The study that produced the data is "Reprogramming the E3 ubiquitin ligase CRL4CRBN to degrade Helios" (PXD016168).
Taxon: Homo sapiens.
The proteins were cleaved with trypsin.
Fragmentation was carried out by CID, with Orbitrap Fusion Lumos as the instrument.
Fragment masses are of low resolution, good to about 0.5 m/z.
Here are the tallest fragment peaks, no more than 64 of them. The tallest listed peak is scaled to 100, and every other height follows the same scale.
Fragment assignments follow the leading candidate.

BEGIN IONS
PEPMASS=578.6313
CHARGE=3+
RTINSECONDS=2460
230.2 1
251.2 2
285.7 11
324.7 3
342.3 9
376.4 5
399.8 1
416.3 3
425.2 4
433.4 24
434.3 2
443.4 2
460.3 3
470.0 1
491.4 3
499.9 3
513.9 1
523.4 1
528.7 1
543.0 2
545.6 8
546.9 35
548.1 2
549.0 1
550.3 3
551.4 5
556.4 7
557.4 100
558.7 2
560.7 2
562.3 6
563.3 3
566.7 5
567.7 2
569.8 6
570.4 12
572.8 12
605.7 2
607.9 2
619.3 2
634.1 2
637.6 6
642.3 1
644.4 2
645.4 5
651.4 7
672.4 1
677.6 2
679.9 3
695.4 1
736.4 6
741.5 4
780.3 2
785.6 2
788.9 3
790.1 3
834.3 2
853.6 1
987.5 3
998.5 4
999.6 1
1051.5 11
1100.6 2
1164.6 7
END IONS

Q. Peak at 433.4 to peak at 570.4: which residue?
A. Between the peaks lies a gap of 137.0, matching histidine (H), for which the residue mass is 137.1.

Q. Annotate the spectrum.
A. y3 2+ = 285.7, y4 2+ = 342.3, y1 = 376.4, b5 2+ = 425.2, y2 = 433.4, y2 M+1 = 434.3, b2 = 460.3, y7 2+ = 499.9, y3 = 570.4, prec-H2O 3+ = 572.8, b9 2+ = 651.4, b10 2+ = 679.9, b4 = 736.4, y7 = 998.5, y7 M+1 = 999.6, b7 = 1051.5, b8 = 1164.6

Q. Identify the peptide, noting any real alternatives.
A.
* [TMT6plex]-DDM[Oxidation]ELSDLHGK[TMT6plex] - 0.99